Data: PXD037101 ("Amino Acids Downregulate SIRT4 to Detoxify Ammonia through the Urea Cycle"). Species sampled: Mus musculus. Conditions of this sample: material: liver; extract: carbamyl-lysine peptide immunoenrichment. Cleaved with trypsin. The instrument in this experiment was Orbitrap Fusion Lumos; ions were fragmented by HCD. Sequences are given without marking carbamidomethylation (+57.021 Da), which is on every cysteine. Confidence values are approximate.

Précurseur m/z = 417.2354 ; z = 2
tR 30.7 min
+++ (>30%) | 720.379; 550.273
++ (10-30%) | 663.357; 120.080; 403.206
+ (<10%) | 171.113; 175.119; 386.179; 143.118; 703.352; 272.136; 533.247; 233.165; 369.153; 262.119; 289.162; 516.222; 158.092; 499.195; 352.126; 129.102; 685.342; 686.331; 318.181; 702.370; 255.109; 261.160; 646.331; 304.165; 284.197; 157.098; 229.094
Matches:
1. IGLFNNR | secure, 99%
PTMs: none
Elemental formula: C37H60N12O10
Calculated mass: 832.4555 Da
Explained intensity: 93%
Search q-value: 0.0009
Organism: Mus musculus
Precursor neutral mass: 832.456 Da
Marked peaks: 175.119 is y1 | 289.162 is y2 | 403.206 is y3 | 550.273 is y4 | 663.357 is y5 | 720.379 is y6 | 171.113 is b2 | 284.197 is b3 | 158.092 is y1-NH3 | 272.136 is y2-NH3 | 386.179 is y3-NH3 | 533.247 is y4-NH3 | 646.331 is y5-NH3 | 703.352 is y6-NH3 | 143.118 is a2 | 229.094 is int. NN | 233.165 is int. LF-CO | 261.160 is int. LF | 262.119 is int. FN | 318.181 is int. GLF | 120.080 is imm F